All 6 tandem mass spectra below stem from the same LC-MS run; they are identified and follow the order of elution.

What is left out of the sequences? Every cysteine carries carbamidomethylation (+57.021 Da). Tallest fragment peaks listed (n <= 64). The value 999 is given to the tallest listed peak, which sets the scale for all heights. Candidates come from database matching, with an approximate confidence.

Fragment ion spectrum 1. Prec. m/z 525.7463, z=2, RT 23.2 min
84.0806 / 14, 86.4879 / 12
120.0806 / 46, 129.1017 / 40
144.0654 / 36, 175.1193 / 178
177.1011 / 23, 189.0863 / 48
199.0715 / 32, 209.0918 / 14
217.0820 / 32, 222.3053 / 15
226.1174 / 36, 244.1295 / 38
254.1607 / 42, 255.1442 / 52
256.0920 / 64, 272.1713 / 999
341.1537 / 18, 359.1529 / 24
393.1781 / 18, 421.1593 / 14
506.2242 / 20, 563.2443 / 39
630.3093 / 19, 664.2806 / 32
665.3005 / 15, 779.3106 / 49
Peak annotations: 175.1193 is y1 | 272.1713 is y2 | 630.3093 is y5 | 217.0820 is b2 | 664.2806 is b6 | 779.3106 is b7 | 254.1607 is y2-H2O | 255.1442 is y2-NH3 | 199.0715 is b2-H2O | 256.0920 is b3-H2O | 189.0863 is a2 | 244.1295 is int DK | 359.1529 is int DKD | 506.2242 is int FDKD | 84.0806 is imm(K-NH3) | 120.0806 is imm(F)
ID: DTGFDKDPR, almost certain
Mods: none
Bonds covered: 5 of 8
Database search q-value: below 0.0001
Species: Streptococcus pneumoniae
Measured neutral mass: 1049.478 Da

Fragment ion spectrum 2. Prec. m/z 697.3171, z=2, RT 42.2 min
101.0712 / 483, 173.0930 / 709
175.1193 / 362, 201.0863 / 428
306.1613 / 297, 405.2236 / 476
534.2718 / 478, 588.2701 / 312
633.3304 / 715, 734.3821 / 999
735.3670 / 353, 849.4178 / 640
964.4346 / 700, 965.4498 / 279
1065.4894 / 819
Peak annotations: 175.1193 is y1 | 306.1613 is y2 | 405.2236 is y3 | 534.2718 is y4 | 633.3304 is y5 | 734.3821 is y6 | 849.4178 is y7 | 964.4346 is y8 | 1065.4894 is y9 | 201.0863 is b2 | 588.2701 is y10-H2O²⁺ | 173.0930 is a2 | 101.0712 is imm(Q)
ID: AEQTDDTVEVMR, almost certain
Mods: none
Bonds covered: 10 of 11
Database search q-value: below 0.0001
Species: Streptococcus pneumoniae
Measured neutral mass: 1392.620 Da

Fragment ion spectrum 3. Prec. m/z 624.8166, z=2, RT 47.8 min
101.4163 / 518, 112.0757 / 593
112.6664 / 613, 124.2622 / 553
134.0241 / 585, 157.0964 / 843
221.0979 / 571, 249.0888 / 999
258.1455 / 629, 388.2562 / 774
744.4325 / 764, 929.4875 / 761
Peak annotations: 388.2562 is y3 | 744.4325 is y6 | 929.4875 is y8 | 249.0888 is b2 | 258.1455 is y2-NH3 | 221.0979 is a2
ID: M[+15.9949]TANAENILQK, highly likely
Mods: oxidation on M1
Bonds covered: 4 of 10
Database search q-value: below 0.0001
Species: Streptococcus pneumoniae
Measured neutral mass: 1247.619 Da

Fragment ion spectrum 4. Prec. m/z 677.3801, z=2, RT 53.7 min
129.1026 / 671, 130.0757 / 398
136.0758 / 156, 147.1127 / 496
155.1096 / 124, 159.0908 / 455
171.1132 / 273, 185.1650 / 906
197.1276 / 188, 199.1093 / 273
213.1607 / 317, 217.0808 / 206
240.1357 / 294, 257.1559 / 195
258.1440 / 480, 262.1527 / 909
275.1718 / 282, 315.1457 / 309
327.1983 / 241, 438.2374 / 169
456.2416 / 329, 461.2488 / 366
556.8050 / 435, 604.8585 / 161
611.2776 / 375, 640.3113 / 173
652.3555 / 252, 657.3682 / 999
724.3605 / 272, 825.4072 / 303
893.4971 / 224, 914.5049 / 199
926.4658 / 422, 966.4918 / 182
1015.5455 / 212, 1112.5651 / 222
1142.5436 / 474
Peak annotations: 147.1127 is y1 | 275.1718 is y2 | 461.2488 is y3 | 657.3682 is y5 | 914.5049 is y7 | 1015.5455 is y8 | 556.8050 is y9²⁺ | 893.4971 is b9 | 129.1026 is y1-H2O | 258.1440 is y2-NH3 | 327.1983 is int PTK | 456.2416 is int PTKE | 159.0908 is imm(W)
ID: AGLPTKEPVWQK, almost certain
Mods: none
Bonds covered: 7 of 11
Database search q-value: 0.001
Species: Streptococcus pneumoniae
Measured neutral mass: 1352.746 Da

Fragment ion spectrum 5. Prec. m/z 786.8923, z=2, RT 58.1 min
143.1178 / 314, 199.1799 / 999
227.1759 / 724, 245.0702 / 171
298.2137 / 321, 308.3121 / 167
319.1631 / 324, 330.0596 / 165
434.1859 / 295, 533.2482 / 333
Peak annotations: 319.1631 is y3 | 434.1859 is y4 | 533.2482 is y5 | 227.1759 is b2 | 298.2137 is b3 | 199.1799 is a2
ID: LIAVDENGDIVDGDK, highly likely
Mods: none
Bonds covered: 5 of 14
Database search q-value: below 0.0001
Species: Streptococcus pneumoniae
Measured neutral mass: 1571.770 Da

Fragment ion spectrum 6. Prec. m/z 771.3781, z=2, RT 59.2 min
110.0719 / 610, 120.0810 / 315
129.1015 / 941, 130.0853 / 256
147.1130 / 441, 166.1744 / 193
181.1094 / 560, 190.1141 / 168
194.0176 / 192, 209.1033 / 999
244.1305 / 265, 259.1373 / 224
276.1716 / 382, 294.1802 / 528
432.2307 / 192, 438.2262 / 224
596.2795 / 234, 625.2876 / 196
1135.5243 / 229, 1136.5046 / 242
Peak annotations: 147.1130 is y1 | 294.1802 is y2 | 244.1305 is b2 | 129.1015 is y1-H2O | 130.0853 is y1-NH3 | 276.1716 is y2-H2O | 120.0810 is imm(F)
ID: KDAVGEENYEIFK, highly likely
Mods: none
Bonds covered: 3 of 12
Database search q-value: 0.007
Species: Streptococcus pneumoniae
Measured neutral mass: 1540.742 Da

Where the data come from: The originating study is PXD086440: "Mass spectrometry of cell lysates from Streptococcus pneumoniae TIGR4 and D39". Species in the dataset: Streptococcus pneumoniae TIGR4 and Streptococcus pneumoniae D39. The sample: strain: D39; genotype: wild type; material: cell lysate; extract: size-exclusion fractions 4-5, >10 kDa, SDS-PAGE band. Enzymatic digestion was performed using trypsin. Analysis was carried out on Q Exactive HF.